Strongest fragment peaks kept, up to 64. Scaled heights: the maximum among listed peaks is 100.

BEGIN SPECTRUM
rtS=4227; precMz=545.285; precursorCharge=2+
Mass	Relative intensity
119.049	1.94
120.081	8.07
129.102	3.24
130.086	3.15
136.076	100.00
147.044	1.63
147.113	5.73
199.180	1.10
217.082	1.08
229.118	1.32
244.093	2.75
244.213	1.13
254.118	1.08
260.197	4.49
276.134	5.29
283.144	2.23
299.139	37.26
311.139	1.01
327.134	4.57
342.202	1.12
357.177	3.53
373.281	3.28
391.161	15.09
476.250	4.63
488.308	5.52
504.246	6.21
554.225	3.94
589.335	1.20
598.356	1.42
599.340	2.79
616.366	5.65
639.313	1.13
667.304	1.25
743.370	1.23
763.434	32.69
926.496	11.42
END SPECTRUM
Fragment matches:
* 147.113 = y1
* 260.197 = y2
* 373.281 = y3
* 488.308 = y4
* 616.366 = y5
* 763.434 = y6
* 926.496 = y7
* 327.134 = b2
* 129.102 = y1-H2O
* 130.086 = y1-NH3
* 598.356 = y5-H2O
* 599.340 = y5-NH3
* 299.139 = a2
* 229.118 = internal DI
* 244.093 = internal QD
* 276.134 = internal FQ
* 283.144 = internal YF-CO
* 311.139 = internal YF
* 342.202 = internal DIL
* 357.177 = internal QDI
* 391.161 = internal FQD
* 504.246 = internal FQDI
* 554.225 = internal YFQD
* 120.081 = Imm-F
* 136.076 = Imm-Y
Matches:
- YYFQDILK | 99%
Modifications: none
Formula: C54H76N10O14
Calculated mass: 1088.5542 Da
Intensity explained: 94%
Bond coverage: 7 of 7
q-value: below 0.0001
Precursor neutral mass: 1088.555 Da
Order taken from the database: none

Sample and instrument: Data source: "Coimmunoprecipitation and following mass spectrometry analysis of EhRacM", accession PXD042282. Sample organism: Entamoeba histolytica HM-1:IMSS. The sample: strain: HM-1:IMSS; material: trophozoites; genotype: HA-EhRacM overexpression; treatment: DSP crosslinking; medium: BIS medium; extract: anti-HA co-immunoprecipitation eluate. enzyme=trypsin. Acquisition instrument: Orbitrap Fusion Lumos.